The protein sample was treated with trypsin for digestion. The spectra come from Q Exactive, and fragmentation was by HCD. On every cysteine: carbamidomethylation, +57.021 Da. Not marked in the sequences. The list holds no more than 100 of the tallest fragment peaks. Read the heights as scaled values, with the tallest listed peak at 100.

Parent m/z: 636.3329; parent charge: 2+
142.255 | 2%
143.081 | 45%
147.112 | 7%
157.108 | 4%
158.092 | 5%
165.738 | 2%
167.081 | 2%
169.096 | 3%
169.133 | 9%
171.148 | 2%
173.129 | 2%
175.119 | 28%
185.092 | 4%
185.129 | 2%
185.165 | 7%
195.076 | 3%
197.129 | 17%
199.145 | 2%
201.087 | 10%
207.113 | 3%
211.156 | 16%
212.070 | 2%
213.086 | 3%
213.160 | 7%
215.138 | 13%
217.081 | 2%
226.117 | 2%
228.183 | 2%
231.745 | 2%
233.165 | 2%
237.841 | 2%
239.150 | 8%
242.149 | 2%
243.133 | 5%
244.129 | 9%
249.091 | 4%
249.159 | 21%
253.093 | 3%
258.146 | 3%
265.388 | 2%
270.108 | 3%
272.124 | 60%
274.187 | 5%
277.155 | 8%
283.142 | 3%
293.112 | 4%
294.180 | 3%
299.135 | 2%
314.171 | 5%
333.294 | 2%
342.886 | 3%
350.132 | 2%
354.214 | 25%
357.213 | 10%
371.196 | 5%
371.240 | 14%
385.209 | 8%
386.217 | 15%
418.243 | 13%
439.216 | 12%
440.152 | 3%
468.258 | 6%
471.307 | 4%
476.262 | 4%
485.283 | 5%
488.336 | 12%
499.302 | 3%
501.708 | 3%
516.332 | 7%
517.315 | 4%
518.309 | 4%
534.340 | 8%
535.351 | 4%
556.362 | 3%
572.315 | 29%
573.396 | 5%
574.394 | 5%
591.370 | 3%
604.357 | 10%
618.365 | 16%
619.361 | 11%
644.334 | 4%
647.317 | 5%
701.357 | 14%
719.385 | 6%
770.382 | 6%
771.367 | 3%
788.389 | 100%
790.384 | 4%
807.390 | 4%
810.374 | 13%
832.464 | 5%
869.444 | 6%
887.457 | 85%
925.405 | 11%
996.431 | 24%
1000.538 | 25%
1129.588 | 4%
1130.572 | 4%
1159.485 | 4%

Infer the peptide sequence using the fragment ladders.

Converting the precursor at m/z 636.3329 (2+) to neutral mass gives 1270.651 Da.

For the y series, read from the C-terminus and start from water plus a proton (19.018):
y1 175.119: +156.101 = R
y2 274.187: +99.068 = V
y3 371.240: +97.053 = P
y4 485.283: +114.043 = N
y5 572.315: +87.032 = S
y6 701.357: +129.042 = E
y7 788.389: +87.032 = S
y8 887.457: +99.068 = V
y9 1000.538: +113.081 = L/I
y10 1129.588: +129.050 = E
The whole peptide (MH+) lies 142.07 above the last y ion, matching maybe A + A

b series, read from the N-terminus, starting from a proton (1.007):
b2 143.081: +142.074 = maybe A + A
b3 272.124: +129.043 = E
b4 385.209: +113.085 = L/I

Sequence with mass gaps: <142.074>ELVSESNPVR. L = Leu or Ile.

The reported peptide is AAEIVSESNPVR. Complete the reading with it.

142.074: AA, 142.074 by calculation
Peptide mass: 1270.652 Da (calculated).

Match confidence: 0.99
Labelled peaks:
  143.081 b2
  157.108 y1-H2O
  158.092 y1-NH3
  169.133 int PV-CO
  175.119 y1
  185.165 int IV-CO
  197.129 int PV
  201.087 int AE
  213.160 int IV
  215.138 int EI-CO
  217.081 int SE
  243.133 int EI
  244.129 a3
  272.124 b3
  274.187 y2
  299.135 int SNP
  314.171 int AEI
  354.214 y3-NH3
  357.213 a4
  371.240 y3
  385.209 b4
  468.258 y4-NH3
  485.283 y4
  572.315 y5
  701.357 y6
  770.382 y7-H2O
  771.367 y7-NH3
  788.389 y7
  869.444 y8-H2O
  887.457 y8
  1000.538 y9
  1129.588 y10
Further peaks fit a co-eluting peptide: LYADYNDAATR (2+, m/z 636.79): b2 277.155, y4 418.243, y7 810.374, y8 925.405, y9 996.431